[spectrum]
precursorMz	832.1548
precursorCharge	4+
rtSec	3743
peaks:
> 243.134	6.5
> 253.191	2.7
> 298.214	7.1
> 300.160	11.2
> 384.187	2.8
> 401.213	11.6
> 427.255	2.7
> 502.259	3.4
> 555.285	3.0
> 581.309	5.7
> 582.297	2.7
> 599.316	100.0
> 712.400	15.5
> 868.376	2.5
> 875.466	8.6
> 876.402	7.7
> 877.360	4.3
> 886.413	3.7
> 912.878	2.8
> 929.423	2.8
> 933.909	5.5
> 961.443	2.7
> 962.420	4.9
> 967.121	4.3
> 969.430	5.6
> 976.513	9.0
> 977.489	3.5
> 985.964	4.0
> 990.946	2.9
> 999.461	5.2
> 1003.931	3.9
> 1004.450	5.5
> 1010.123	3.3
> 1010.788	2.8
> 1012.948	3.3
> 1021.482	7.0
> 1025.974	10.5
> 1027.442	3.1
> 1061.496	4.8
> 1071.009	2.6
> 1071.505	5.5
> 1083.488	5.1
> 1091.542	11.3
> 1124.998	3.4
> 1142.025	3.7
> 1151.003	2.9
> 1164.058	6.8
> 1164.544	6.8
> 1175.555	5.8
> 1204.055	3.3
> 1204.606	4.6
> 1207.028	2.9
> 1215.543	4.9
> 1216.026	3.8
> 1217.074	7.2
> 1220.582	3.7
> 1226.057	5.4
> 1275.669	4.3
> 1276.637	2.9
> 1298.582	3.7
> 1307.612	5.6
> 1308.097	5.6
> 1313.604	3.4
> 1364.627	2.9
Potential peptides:
  LALEGDTGELGEVAIMNLADALDTYIPTPER + a potassium ion in place of a proton (+37.956 Da) (site open) (0.90)
Precursor neutral mass: 3324.590 Da
Matched peaks: int(LE) 243.134, b3 298.214, y5++ 300.160, y3-NH3 384.187, y3 401.213, b4 427.255, y4 502.259, y5-H2O 581.309, y5-NH3 582.297, y5 599.316, y6 712.400, y7 875.466, b9 886.413, y16++ 929.423, y8 976.513, y17++ 985.964, y18++ 1021.482, y19++ 1071.009, y19++ iso1 1071.505, y9 1091.542, y21++ 1164.058, y10 1204.606, y22++ 1220.582, y11 1275.669, y24++ 1313.604

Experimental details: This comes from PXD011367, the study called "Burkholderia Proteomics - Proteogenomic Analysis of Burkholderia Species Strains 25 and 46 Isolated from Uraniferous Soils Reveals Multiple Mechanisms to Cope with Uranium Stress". Taxonomy: Burkholderia sp. H5.7(2011). Recorded for this sample: strain: SRS-46; genome: SAMN08567954; material: cells; treatment: untreated (no uranium); dose: 0 µM uranium; time: 1 day; medium: 4 M medium with 0.04% yeast extract. Digestion protease: trypsin. Instrument for these spectra: Q Exactive.